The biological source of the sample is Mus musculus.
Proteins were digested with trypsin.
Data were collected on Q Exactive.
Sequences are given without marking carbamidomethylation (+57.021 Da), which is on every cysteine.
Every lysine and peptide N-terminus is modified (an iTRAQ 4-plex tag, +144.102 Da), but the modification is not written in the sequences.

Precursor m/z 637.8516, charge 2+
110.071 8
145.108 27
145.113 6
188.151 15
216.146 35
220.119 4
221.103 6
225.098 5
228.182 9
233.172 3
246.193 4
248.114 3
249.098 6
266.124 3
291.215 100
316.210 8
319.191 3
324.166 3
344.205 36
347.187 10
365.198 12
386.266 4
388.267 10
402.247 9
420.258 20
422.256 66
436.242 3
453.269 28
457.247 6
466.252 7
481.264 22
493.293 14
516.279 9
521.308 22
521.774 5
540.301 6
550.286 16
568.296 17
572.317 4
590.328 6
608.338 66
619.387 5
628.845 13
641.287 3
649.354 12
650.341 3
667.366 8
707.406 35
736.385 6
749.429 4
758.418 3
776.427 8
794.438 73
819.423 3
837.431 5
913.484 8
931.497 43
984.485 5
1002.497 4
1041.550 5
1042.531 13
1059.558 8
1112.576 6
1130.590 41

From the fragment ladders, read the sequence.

The precursor at m/z 637.8516, charge 2+, has a neutral mass of 1273.689 Da.

We read the y series from the C-terminus, starting from water plus a proton (19.018):
y1 291.215: +272.197 = K(+144.10)
y2 420.258: +129.043 = E
y3 521.308: +101.050 = T
y4 608.338: +87.030 = S
y5 707.406: +99.068 = V
y6 794.438: +87.032 = S
y7 931.497: +137.059 = H
y8 1059.558: +128.061 = Q
Last y -> MH+ (whole peptide): 215.14 = A with the terminal +144.10

The b series is read from the N-terminus and starts from a proton (1.007):
b1 216.146: +215.139 = A with the terminal +144.10
b2 344.205: +128.059 = Q
b3 481.264: +137.059 = H
b4 568.296: +87.032 = S
b5 667.366: +99.070 = V
b ion 984.485: +317.119 = perhaps M + W (order unknown)
Last b -> MH+ - H2O (whole peptide): 272.20 = K(+144.10)

Match = AQHSVSTEK, mass (calc.) = 1273.687 Da.

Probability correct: 99%
Annotated peaks: y1 (291.215) | y2 (420.258) | y3 (521.308) | y4 (608.338) | y5 (707.406) | y6 (794.438) | y7 (931.497) | y7^2 (466.252) | y8 (1059.558) | b1 (216.146) | b2 (344.205) | b3 (481.264) | b4 (568.296) | b5 (667.366) | b8 (984.485) | y2-18 (402.247) | y4-18 (590.328) | y6-18 (776.427) | y7-18 (913.484) | y7-18^2 (457.247) | y8-18 (1041.550) | y8-17 (1042.531) | b4-18 (550.286) | b5-18 (649.354) | b5-17 (650.341) | b6-18 (736.385) | b7-18 (837.431) | a1 (188.151) | a2 (316.210) | a3 (453.269) | a4 (540.301) | precursor-18^2 (628.845) | int(HS) (225.098) | int(QH) (266.124) | int(HSV) (324.166) | H immonium (110.071) | tag ion (145.108)